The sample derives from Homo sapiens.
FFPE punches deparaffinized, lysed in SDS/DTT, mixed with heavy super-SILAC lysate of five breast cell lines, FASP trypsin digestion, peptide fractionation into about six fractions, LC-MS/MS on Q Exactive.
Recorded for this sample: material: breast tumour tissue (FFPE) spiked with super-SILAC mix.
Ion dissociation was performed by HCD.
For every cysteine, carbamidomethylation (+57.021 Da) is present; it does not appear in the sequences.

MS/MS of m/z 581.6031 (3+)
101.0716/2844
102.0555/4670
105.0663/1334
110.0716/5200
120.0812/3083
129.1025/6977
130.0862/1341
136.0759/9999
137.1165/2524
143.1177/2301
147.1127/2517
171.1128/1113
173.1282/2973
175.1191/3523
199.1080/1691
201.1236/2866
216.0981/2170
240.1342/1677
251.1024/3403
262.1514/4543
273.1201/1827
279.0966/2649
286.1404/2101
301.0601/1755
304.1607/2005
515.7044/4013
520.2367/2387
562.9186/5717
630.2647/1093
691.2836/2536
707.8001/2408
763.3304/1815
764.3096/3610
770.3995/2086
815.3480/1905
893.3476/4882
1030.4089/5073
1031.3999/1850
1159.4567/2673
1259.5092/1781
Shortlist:
1) LSQGVVEHEEDEESR [high]
Modified residues: none
Formula: C70H111N21O31
Theoretical neutral mass: 1741.7755 Da
Matched intensity: 47%
Bonds covered: 10 of 14
Protein's organism: Homo sapiens
Precursor neutral mass: 1741.787 Da
Residues whose order the peaks leave open: G4-V6, E10-D11
Marked peaks:
101.0716/2844 [immonium Q]
102.0555/4670 [immonium E]
105.0663/1334 [unassigned]
110.0716/5200 [immonium H]
120.0812/3083 [unassigned]
129.1025/6977 [unassigned]
130.0862/1341 [unassigned]
136.0759/9999 [unassigned]
137.1165/2524 [unassigned]
143.1177/2301 [unassigned]
147.1127/2517 [unassigned]
171.1128/1113 [unassigned]
173.1282/2973 [a2]
175.1191/3523 [y1]
199.1080/1691 [unassigned]
201.1236/2866 [b2]
216.0981/2170 [unassigned]
240.1342/1677 [unassigned]
251.1024/3403 [unassigned]
262.1514/4543 [y2]
273.1201/1827 [internal SQG]
279.0966/2649 [unassigned]
286.1404/2101 [unassigned]
301.0601/1755 [unassigned]
304.1607/2005 [unassigned]
515.7044/4013 [y8++]
520.2367/2387 [y4]
562.9186/5717 [unassigned]
630.2647/1093 [unassigned]
691.2836/2536 [unassigned]
707.8001/2408 [y12++]
763.3304/1815 [y13-NH3++]
764.3096/3610 [y6]
770.3995/2086 [unassigned]
815.3480/1905 [y14++]
893.3476/4882 [y7]
1030.4089/5073 [y8]
1031.3999/1850 [unassigned]
1159.4567/2673 [y9]
1259.5092/1781 [unassigned]